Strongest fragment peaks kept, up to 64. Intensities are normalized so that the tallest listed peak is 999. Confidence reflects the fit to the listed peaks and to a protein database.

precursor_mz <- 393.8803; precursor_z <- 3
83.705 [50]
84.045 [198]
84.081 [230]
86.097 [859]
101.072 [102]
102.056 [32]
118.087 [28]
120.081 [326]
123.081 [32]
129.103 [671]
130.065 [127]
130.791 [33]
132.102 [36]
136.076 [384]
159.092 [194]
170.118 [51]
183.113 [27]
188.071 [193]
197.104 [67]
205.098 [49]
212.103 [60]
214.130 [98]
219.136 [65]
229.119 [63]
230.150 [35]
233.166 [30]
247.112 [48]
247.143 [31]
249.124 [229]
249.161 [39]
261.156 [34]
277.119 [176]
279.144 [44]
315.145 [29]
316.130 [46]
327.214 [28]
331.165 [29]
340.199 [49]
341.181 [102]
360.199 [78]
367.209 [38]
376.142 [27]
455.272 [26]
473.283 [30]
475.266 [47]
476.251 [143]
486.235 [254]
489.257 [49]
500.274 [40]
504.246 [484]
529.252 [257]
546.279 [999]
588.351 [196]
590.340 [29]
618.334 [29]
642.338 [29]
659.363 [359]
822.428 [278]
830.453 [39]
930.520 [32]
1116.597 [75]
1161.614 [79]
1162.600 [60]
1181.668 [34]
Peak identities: 205.098 y1 +W, 489.257 y3 +RQ, 546.279 y4 +G, 659.363 y5 +L, 822.428 y6 +Y, 315.145 y2-H2O, 316.130 y2-NH3, 529.252 y4-NH3, 642.338 y5-NH3, 212.103 b2-H2O, 340.199 b3-H2O, 341.181 b3-NH3, 504.246 b4-NH3, 830.453 b7-NH3, 101.072 a1, 214.130 internal GR, 230.150 internal TK, 327.214 internal LGR, 455.272 internal LGRQ, 84.045 Q-NH3 immonium, 84.081 K-NH3 immonium, 86.097 L/I immonium, 136.076 Y immonium, 159.092 W immonium
Interpretation: QTKYLGRQW
ID confidence: 99%
Modifications: none | Molecular formula: C54H82N16O14 | Calculated monoisotopic mass: 1178.6196 Da | Precursor mass error: -0.5 ppm | Backbone bonds with an ion: 5 of 8 | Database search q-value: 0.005

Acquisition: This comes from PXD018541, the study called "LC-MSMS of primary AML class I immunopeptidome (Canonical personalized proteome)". The biological source of the sample is Homo sapiens. Experimental condition: material: leukemic blasts; clinical group: acute myeloid leukemia; extract: MHC class I peptides. Which protease was used? None; the peptides were measured undigested. The spectra were recorded on Q Exactive HF.